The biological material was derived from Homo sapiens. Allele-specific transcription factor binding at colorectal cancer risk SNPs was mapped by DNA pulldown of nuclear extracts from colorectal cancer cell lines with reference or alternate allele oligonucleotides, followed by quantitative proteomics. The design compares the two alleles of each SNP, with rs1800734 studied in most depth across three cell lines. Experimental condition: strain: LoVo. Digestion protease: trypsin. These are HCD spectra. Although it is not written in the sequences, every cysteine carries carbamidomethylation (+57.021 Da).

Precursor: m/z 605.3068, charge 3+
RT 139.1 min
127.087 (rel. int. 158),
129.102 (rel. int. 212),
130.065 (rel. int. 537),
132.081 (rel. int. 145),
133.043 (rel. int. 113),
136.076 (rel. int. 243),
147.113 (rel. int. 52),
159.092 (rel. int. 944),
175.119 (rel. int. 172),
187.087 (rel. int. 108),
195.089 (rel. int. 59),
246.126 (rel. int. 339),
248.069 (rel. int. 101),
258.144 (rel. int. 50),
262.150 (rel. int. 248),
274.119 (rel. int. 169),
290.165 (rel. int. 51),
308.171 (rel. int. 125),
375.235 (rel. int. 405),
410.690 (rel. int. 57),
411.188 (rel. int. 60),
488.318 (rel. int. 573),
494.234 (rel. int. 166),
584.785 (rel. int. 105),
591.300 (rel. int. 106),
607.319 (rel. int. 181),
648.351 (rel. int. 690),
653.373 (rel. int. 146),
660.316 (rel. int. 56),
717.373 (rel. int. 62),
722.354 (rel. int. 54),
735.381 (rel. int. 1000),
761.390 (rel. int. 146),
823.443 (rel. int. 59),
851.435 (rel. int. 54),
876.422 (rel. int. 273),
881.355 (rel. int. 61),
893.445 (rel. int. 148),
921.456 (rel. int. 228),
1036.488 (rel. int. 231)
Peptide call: IGHGELK[Carbamyl]DWSCLLSR - 90% or [Carbamyl]-IGHGELKDWSCLLSR - 10%
PTMs: carbamylation on K7; Precursor error: +2.5 ppm; Intensity explained: 69%; Bond coverage: 11 of 14; Source protein: Mediator of RNA polymerase II transcription subunit 13 (MED13, Q9UHV7); Species: Homo sapiens; Stretches of unproven order: I1-H3, G4-E5
What each peak is for the first candidate:
127.087 (rel. int. 158) unassigned,
129.102 (rel. int. 212) unassigned,
130.065 (rel. int. 537) unassigned,
132.081 (rel. int. 145) unassigned,
133.043 (rel. int. 113) immonium C(cam),
136.076 (rel. int. 243) unassigned,
147.113 (rel. int. 52) unassigned,
159.092 (rel. int. 944) immonium W,
175.119 (rel. int. 172) y1,
187.087 (rel. int. 108) unassigned,
195.089 (rel. int. 59) internal GH,
246.126 (rel. int. 339) unassigned,
248.069 (rel. int. 101) internal SC,
258.144 (rel. int. 50) unassigned,
262.150 (rel. int. 248) y2,
274.119 (rel. int. 169) internal WS,
290.165 (rel. int. 51) unassigned,
308.171 (rel. int. 125) b3,
375.235 (rel. int. 405) y3,
410.690 (rel. int. 57) unassigned,
411.188 (rel. int. 60) unassigned,
488.318 (rel. int. 573) y4,
494.234 (rel. int. 166) b5,
584.785 (rel. int. 105) unassigned,
591.300 (rel. int. 106) unassigned,
607.319 (rel. int. 181) b6,
648.351 (rel. int. 690) y5,
653.373 (rel. int. 146) unassigned,
660.316 (rel. int. 56) unassigned,
717.373 (rel. int. 62) y6-H2O,
722.354 (rel. int. 54) unassigned,
735.381 (rel. int. 1000) y6,
761.390 (rel. int. 146) b7-NH3,
823.443 (rel. int. 59) unassigned,
851.435 (rel. int. 54) unassigned,
876.422 (rel. int. 273) b8-NH3,
881.355 (rel. int. 61) unassigned,
893.445 (rel. int. 148) b8,
921.456 (rel. int. 228) y7,
1036.488 (rel. int. 231) y8